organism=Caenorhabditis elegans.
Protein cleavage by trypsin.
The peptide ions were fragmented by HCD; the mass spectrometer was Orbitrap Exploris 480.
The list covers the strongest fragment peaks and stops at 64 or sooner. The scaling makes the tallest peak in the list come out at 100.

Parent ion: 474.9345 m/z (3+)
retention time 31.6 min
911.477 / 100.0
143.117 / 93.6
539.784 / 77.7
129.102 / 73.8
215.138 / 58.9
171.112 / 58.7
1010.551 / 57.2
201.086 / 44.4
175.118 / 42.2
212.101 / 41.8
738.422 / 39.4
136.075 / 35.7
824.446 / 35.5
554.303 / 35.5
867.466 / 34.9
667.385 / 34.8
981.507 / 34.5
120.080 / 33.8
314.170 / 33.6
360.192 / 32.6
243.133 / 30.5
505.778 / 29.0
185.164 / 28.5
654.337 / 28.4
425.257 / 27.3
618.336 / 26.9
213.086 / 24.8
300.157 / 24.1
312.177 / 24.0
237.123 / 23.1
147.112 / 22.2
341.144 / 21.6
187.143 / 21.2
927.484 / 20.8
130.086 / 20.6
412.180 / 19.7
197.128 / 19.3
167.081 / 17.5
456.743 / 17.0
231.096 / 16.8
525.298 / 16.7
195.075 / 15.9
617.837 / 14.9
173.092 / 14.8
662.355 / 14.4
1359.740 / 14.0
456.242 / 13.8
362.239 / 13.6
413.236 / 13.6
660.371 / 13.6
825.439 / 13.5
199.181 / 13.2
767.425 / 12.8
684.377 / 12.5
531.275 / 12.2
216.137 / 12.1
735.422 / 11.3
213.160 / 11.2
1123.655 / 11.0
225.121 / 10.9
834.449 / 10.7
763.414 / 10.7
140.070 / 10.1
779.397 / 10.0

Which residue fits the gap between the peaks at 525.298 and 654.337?
The match is glutamate (E): gap 129.039, residue mass 129.043.

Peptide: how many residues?
Residues: 13.

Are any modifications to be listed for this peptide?
No.

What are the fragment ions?
129.102 y1-H2O; 130.086 y1-NH3; 136.075 Y immonium; 143.117 a2; 147.112 y1; 171.112 b2; 300.157 b3; 314.170 AEI internal; 362.239 y3; 413.236 b4; 456.242 y8²⁺; 505.778 y9²⁺; 525.298 y4; 617.837 y11-H2O²⁺; 618.336 y11-NH3²⁺; 654.337 y5; 662.355 y12²⁺; 767.425 y6; 824.446 y7; 911.477 y8; 1010.551 y9

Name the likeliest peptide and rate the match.
VAEIVSGLEYSKK (prob. 99%)

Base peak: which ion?
m/z 911.477 is labelled y8, which refers to the last 8 residues (SGLEYSKK), charge 1+.

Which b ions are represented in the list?
b2, b3 and b4.

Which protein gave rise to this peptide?
C-1-tetrahydrofolate synthase, cytoplasmic (dao-3, Q21285), residues 2 to 14.